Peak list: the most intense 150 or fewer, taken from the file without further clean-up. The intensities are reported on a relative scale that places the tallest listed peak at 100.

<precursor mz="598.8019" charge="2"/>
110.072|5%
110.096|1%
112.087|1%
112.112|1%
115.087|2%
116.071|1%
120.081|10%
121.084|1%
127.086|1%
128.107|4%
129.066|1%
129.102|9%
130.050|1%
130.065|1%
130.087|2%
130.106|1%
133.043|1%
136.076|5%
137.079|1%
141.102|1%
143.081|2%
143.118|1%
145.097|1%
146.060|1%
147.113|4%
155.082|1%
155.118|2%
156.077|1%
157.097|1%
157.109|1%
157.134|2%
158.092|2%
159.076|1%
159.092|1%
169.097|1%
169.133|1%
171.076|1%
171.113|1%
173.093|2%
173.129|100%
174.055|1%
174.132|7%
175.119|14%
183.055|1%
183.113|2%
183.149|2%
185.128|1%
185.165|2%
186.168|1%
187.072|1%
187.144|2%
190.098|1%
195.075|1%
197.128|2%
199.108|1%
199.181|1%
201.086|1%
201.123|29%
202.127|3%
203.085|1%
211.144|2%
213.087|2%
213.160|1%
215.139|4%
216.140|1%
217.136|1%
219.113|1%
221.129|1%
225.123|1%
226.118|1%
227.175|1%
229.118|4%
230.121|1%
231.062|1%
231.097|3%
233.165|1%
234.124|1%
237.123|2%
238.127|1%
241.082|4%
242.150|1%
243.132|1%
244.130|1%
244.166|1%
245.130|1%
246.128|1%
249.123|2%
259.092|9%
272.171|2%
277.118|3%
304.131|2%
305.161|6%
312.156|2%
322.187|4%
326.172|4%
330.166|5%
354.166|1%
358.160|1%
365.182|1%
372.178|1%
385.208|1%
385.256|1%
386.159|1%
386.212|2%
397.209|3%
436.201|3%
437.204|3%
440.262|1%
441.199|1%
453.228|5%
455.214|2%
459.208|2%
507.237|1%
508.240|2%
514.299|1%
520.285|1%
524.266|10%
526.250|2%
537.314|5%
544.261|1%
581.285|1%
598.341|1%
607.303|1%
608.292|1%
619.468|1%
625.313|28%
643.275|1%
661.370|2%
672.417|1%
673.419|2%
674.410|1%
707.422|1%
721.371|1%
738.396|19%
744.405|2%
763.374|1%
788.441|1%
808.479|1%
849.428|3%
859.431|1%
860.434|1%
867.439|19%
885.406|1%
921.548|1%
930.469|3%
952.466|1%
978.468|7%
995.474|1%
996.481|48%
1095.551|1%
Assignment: TVEEITAMFR - confident
Modified residues: none
Elemental formula: C52H85N13O17S
Calculated mass: 1195.5907 Da
Mass error: -1.2 ppm
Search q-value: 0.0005
Neutral mass: 1195.589 Da
Order not fixed by the main ion series: none
Fragment annotation: 112.087 Imm-R-NH3; 120.081 Imm-F; 121.084 Imm-F iso1; 145.097 TA-CO internal; 155.082 TA-H2O internal; 157.109 y1-H2O+; 158.092 y1-NH3+; 173.093 TA internal; 173.129 a2+; 174.132 a2+ iso1; 175.119 y1+; 183.113 b2-H2O+; 187.144 IT-CO internal; 197.128 IT-H2O internal; 201.123 b2+; 202.127 b2+ iso1; 203.085 AM internal; 215.139 IT internal; 216.140 IT internal iso1; 225.123 EI-H2O internal; 229.118 VE internal; 230.121 VE internal iso1; 231.097 EE-CO internal; 241.082 EE-H2O internal; 243.132 EI internal; 259.092 EE internal; 304.131 TAM internal; 305.161 y2-NH3+; 312.156 b3-H2O+; 322.187 y2+; 330.166 b3+; 354.166 EEI-H2O internal; 358.160 VEE internal; 372.178 EEI internal; 436.201 y3-NH3+; 441.199 b4-H2O+; 453.228 y3+; 459.208 b4+; 507.237 y4-NH3+; 524.266 y4+; 607.303 y5-H2O+; 608.292 y5-NH3+; 625.313 y5+; 721.371 y6-NH3+; 738.396 y6+; 849.428 y7-H2O+; 867.439 y7+; 978.468 y8-H2O+; 996.481 y8+; 1095.551 y9+

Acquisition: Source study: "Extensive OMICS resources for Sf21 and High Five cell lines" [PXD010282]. Species listed for the study: Spodoptera frugiperda and Trichoplusia ni. Experimental condition: strain: Sf21; material: cells; extract: tryptic peptides, high pH reversed-phase prefractionated; method: MaxQuant Andromeda peak list, HCD FTMS. Protease: trypsin. The software merged each recognised isotope cluster into one peak at charge 1.